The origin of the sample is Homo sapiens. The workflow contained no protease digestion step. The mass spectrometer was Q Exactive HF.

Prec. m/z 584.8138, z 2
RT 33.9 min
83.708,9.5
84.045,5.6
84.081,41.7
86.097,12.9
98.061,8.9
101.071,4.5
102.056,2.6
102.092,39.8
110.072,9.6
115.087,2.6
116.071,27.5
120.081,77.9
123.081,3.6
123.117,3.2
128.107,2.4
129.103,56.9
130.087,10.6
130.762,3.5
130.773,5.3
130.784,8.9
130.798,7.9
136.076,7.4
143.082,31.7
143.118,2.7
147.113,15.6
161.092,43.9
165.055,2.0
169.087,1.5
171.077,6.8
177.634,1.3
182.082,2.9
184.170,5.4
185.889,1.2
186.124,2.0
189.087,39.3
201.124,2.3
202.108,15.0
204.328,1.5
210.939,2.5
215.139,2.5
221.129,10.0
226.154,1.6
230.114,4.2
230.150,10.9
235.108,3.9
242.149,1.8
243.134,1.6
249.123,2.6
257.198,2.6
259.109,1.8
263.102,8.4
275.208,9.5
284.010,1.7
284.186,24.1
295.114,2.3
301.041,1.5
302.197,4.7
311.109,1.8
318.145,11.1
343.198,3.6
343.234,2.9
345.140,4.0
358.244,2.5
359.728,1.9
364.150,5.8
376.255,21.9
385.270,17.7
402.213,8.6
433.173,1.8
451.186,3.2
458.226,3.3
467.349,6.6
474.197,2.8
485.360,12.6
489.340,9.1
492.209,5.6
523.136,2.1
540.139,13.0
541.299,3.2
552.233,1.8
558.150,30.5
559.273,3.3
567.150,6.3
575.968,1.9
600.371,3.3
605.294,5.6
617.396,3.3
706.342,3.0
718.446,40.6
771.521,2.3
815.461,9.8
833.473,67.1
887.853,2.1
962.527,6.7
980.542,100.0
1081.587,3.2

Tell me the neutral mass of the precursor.
Multiplying (m/z − 1.00728) by 2 gives a neutral mass of 1167.613 Da.

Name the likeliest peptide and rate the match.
{"STFDTQITKK": "99%"}

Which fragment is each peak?
immonium Q-NH3 = 84.045, immonium K-NH3 = 84.081, immonium L/I = 86.097, immonium Q = 101.071, immonium F = 120.081, y(1)-H2O = 129.103, y(1)-NH3 = 130.087, y(1) = 147.113, a(2) = 161.092, b(2)-H2O = 171.077, b(2) = 189.087, internal IT = 215.139, internal TF-CO = 221.129, internal TQ = 230.114, internal TK = 230.150, internal FD-CO = 235.108, internal QI = 242.149, internal TF = 249.123, y(2)-H2O = 257.198, internal FD = 263.102, y(2) = 275.208, b(3)-H2O = 318.145, internal TQI = 343.198, internal ITK = 343.234, internal DTQ = 345.140, y(3)-H2O = 358.244, y(6)^2 = 359.728, internal TFD = 364.150, y(3) = 376.255, b(4)-H2O = 433.173, b(4) = 451.186, internal DTQI = 458.226, y(4) = 489.340, internal FDTQ = 492.209, y(9)^2 = 541.299, b(5) = 552.233, y(5)-NH3 = 600.371, y(5) = 617.396, y(6) = 718.446, y(7)-H2O = 815.461, y(7) = 833.473, y(8)-H2O = 962.527, y(8) = 980.542, y(9) = 1081.587

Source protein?
DNA-dependent protein kinase catalytic subunit (PRKDC, P78527), residues 1861 to 1870.

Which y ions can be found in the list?
y1, y2, y3, y4, y5, y6, y7, y8 and y9.

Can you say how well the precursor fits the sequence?
The calculated m/z comes out at 584.8141, for an error of -0.4 ppm.

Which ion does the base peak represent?
That peak, m/z 980.542, is y(8): the last 8 residues (FDTQITKK), charge 1+.